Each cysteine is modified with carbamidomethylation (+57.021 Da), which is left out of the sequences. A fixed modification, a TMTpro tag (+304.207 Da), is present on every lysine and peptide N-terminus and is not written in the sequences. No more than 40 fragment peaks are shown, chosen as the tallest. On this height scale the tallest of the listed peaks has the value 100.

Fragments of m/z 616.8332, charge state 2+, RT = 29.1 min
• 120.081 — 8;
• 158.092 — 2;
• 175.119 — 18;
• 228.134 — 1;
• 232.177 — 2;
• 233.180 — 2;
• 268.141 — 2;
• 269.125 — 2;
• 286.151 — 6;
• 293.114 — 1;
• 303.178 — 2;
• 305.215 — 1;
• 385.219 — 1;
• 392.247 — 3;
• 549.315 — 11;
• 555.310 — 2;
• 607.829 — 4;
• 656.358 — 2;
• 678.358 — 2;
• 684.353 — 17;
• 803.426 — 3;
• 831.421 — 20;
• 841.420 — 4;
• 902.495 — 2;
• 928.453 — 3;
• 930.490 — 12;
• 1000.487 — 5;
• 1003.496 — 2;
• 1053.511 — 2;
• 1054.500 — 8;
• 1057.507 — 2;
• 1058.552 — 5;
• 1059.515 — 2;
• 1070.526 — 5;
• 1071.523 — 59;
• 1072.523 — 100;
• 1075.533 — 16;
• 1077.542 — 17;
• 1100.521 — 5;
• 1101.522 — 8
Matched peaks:
ion	m/z
y1	175.119
y2	303.178
y4	549.315
y5	678.358
y6	841.420
b1	392.247
b2	555.310
b3	684.353
b4	831.421
b5	930.490
b6	1058.552
y1-NH3	158.092
y2-NH3	286.151
y3-NH3	385.219
a3	656.358
a4	803.426
a5	902.495
prec-H2O^2	607.829
imm. F	120.081
intact tag	305.215
Top hit: SYEFVQR
Certainty: 99%
Modifications: only the fixed ones
Formula: C50[13C]7H86N12[15N]2O16
Theoretical neutral mass: 1231.6522 Da
Intensity explained: 34%
Backbone bonds with an ion: 6 of 6
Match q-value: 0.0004
Measured neutral mass: 1231.652 Da
Cleavage: one end was not made by the enzyme
Stretches of unproven order: none

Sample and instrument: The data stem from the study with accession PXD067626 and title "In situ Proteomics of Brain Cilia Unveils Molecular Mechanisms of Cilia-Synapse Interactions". Sampled organism(s): Mus musculus. Experimental condition: extract: streptavidin-enriched biotinylated proteins; fraction: fraction 5. Cleaved with trypsin. Fragmentation | HCD.